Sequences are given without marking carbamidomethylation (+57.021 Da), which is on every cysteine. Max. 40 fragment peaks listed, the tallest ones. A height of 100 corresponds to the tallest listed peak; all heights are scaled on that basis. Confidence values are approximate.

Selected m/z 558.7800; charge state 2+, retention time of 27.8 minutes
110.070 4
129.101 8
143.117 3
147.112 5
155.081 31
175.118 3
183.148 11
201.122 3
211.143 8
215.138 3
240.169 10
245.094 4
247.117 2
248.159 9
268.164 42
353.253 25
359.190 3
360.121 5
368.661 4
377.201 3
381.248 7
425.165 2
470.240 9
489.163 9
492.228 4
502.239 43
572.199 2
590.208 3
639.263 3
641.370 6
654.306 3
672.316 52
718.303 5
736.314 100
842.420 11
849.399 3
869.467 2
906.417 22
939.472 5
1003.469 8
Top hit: LPGIPM[+15.9949]DETK
Est. probability: 0.99
Modified residues: oxidation on M6 | Error: -7.0 ppm | Share of listed intensity explained: 93% | Backbone bonds with an ion: 9 of 9 | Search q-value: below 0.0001 | Source protein: RagB/SusD domain protein (Fjoh_1561, A5FJL9) | Protein positions: 129-138 | Neutral mass: 1115.545 Da | Order not shown by the fragments: none
Annotation:
m/z 129.101: y1-H2O
m/z 147.112: y1
m/z 155.081: internal PG
m/z 183.148: a2
m/z 211.143: b2
m/z 240.169: a3
m/z 245.094: internal PM[+15.9949]
m/z 248.159: y2
m/z 268.164: b3
m/z 353.253: a4
m/z 359.190: y3-H2O
m/z 360.121: internal PM[+15.9949]D
m/z 368.661: y6^2
m/z 377.201: y3
m/z 381.248: b4
m/z 470.240: y9-CH4SO^2
m/z 489.163: internal PM[+15.9949]DE
m/z 492.228: y4
m/z 502.239: y9^2
m/z 590.208: internal PM[+15.9949]DET
m/z 639.263: y5
m/z 672.316: y6-CH4SO
m/z 718.303: y6-H2O
m/z 736.314: y6
m/z 842.420: y8-CH4SO
m/z 849.399: y7
m/z 906.417: y8
m/z 939.472: y9-CH4SO
m/z 1003.469: y9

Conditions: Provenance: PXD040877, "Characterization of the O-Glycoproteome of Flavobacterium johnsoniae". The sample was sourced from Flavobacterium johnsoniae UW101. Sample conditions: strain: UW101; material: soluble fraction; extract: SDS-PAGE gel bands, trypsin digest. The digest was prepared with trypsin. Instrument | Orbitrap Fusion Lumos.